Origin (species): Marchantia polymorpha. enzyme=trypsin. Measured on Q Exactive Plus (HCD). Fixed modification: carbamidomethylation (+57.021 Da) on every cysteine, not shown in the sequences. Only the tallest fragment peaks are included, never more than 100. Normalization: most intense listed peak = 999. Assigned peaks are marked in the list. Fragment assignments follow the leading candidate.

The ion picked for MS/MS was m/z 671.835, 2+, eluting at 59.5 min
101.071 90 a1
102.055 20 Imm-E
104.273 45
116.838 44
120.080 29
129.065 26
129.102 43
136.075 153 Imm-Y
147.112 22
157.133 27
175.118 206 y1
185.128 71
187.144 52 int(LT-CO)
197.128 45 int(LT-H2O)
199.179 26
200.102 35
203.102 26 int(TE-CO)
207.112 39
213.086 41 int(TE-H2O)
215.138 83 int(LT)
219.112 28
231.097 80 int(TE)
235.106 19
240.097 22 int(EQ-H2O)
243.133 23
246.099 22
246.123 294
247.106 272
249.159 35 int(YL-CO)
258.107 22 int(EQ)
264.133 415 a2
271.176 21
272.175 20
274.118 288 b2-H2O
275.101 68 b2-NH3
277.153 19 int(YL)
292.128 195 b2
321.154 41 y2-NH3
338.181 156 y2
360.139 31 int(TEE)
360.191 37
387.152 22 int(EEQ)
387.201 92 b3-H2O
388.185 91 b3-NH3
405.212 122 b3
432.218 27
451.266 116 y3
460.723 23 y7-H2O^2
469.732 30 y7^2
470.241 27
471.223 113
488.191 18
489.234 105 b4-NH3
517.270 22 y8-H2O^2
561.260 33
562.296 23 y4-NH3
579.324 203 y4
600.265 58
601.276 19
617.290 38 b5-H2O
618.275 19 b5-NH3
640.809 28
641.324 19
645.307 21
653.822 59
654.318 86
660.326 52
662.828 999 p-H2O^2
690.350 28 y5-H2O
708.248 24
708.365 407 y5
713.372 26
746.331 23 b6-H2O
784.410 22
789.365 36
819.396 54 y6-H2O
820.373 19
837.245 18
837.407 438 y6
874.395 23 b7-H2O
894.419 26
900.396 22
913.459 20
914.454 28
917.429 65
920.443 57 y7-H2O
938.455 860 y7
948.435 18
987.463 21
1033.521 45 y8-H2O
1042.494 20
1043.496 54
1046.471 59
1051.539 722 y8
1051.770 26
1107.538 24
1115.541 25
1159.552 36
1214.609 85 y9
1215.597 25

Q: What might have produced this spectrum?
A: QYLTEEQIYR
Match confidence: 0.99

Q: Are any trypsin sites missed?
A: No site was missed.

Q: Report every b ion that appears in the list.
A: b2 and b3.

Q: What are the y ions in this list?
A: y1, y2, y3, y4, y5, y6, y7, y8 and y9.